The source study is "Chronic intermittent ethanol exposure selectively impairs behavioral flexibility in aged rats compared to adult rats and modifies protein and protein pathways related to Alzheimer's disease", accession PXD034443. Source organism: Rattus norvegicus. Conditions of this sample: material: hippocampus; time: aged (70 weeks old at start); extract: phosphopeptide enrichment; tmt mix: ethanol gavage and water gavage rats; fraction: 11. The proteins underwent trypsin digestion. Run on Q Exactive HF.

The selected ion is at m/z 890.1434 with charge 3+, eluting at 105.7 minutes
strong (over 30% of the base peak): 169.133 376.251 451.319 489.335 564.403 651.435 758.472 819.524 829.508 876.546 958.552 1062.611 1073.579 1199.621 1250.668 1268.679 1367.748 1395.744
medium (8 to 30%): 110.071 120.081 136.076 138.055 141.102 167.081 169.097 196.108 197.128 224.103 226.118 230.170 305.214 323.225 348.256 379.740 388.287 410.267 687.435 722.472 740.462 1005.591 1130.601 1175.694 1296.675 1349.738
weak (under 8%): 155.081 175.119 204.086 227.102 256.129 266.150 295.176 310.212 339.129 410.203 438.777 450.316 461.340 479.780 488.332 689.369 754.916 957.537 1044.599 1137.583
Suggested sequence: (+304.21)-ALPTAAEDGS(+79.97)PVLGEGPASLK(+304.21) (prob. 99%)
Elemental formula: C102[13C]14H193N24[15N]4O40P; Monoisotopic mass: 2667.4018 Da; From protein: Adhesion G protein-coupled receptor A2 (Adgra2, A0A8I6G7Z0); Taxon: Rattus norvegicus; Precursor neutral mass: 2667.408 Da
Ion assignments:
int. PA-CO: 141.10
int. GP: 155.08
int. PA: 169.10
int. PV-CO: 169.13
int. PV: 197.13
int. GPA: 226.12
int. PAS: 256.13
intact tag: 305.21
int. PVL: 310.21
a1+: 348.26
b1+: 376.25
y5++: 410.27
y6++: 438.78
y1+: 451.32
a2+: 461.34
b2+: 489.34
y2+: 564.40
y3+: 651.44
b4+: 687.44
y4+: 722.47
b5-H2O+: 740.46
b5+: 758.47
y5+: 819.52
b6+: 829.51
y6+: 876.55
b7+: 958.55
y7+: 1005.59
y8-H2O+: 1044.60
y8+: 1062.61
b8+: 1073.58
b9+: 1130.60
y9+: 1175.69
b10-H3PO4+: 1199.62
b11-H3PO4+: 1296.68
b12-H3PO4+: 1395.74